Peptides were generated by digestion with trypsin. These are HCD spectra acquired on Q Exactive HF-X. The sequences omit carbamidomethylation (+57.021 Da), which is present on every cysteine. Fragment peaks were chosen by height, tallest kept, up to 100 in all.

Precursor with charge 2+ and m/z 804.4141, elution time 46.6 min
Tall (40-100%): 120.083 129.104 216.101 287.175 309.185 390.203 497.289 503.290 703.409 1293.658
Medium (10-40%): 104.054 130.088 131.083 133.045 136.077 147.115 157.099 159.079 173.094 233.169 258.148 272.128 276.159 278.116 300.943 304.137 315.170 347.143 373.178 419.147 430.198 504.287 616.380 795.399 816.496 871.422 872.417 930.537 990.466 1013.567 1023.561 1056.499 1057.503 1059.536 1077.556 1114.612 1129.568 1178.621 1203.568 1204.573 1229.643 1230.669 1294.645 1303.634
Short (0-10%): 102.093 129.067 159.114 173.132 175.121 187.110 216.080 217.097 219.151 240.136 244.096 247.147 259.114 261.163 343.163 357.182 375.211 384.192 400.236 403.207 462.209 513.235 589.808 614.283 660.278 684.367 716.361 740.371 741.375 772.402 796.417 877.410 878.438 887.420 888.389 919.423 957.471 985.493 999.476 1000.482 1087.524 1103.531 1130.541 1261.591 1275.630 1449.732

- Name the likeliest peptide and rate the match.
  {"SAGVDTM[Oxidation]NLSLLNEK": "confident"}

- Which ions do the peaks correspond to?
  104.054 [M immonium], 129.067 [int. AG], 129.104 [y1-H2O], 130.088 [y1-NH3], 131.083 [a2], 147.115 [y1], 157.099 [int. GV], 159.079 [b2], 216.101 [b3], 244.096 [int. NE], 258.148 [y2-H2O], 272.128 [int. GVD], 276.159 [y2], 287.175 [a4], 315.170 [b4], 343.163 [int. AGVD], 357.182 [int. LNE], 373.178 [y3-NH3], 390.203 [y3], 400.236 [y7-NH3 2+], 430.198 [b5], 462.209 [int. M[Oxidation]NLS], 503.290 [y4], 513.235 [b6-H2O], 589.808 [y10 2+], 614.283 [b7-CH4SO], 616.380 [y5], 660.278 [b7-H2O], 703.409 [y6], 716.361 [y13-H2O 2+], 795.399 [p-H2O 2+], 816.496 [y7], 888.389 [b9-NH3], 930.537 [y8], 1087.524 [b11-H2O], 1178.621 [y10], 1275.630 [y11-H2O], 1293.658 [y11], 1449.732 [y13]
Further peaks fit a co-eluting peptide: TAMVFGQMNEPPGAR/2 at m/z 803.39, with 173.094 [b2], 175.121 [y1], 304.137 [b3], 403.207 [b4], 497.289 [y5], 871.422 [y8], 999.476 [y9], 1056.499 [y10], 1203.568 [y11]